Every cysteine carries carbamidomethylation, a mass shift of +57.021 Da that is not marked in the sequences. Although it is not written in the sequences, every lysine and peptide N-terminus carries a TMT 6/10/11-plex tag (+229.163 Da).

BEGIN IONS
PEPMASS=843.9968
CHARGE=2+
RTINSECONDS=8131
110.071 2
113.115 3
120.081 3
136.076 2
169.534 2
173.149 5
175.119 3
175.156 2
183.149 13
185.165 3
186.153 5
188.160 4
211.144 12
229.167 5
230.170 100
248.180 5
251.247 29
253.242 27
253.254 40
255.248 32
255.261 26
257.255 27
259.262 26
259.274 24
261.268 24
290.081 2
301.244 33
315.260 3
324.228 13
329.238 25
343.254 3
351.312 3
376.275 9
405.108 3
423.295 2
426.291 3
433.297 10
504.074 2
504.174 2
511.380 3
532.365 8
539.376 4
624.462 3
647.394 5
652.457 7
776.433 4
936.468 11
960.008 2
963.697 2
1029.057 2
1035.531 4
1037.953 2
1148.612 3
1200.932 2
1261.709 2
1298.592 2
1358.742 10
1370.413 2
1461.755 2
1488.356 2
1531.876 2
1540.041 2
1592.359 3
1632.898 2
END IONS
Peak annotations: 230.17 is whole tag; 301.24 is a1; 324.23 is int. PIL; 329.24 is b1; 376.28 is y1; 405.11 is int. CED; 423.30 is int. PILV; 426.29 is b2; 433.30 is y2; 504.17 is int. VCED; 511.38 is a3; 532.37 is y3; 539.38 is b3; 624.46 is a4; 647.39 is y4; 652.46 is b4; 776.43 is y5; 936.47 is y6; 1035.53 is y7; 1148.61 is y8; 1261.71 is y9; 1358.74 is y10
Proposed sequence: VPILVCEDVGK (firm)
PTMs: only the fixed ones; Elemental formula: C70[13C]8H133N15[15N]2O21S; Error: -0.1 ppm; Share of listed intensity explained: 42%; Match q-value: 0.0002; Measured neutral mass: 1685.979 Da

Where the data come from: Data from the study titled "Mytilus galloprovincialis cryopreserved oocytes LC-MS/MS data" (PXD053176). This sample is of Mytilus galloprovincialis origin. Experimental condition: material: oocytes; multiplexed conditions: seawater control, DMSO 1.5 M, ethylene glycol 1.5 M, each cryoprotectant with flash freezing or monitored slow freezing; fraction: 5. Peptides were produced with trypsin as the protease. Acquisition was done on LTQ Orbitrap Elite.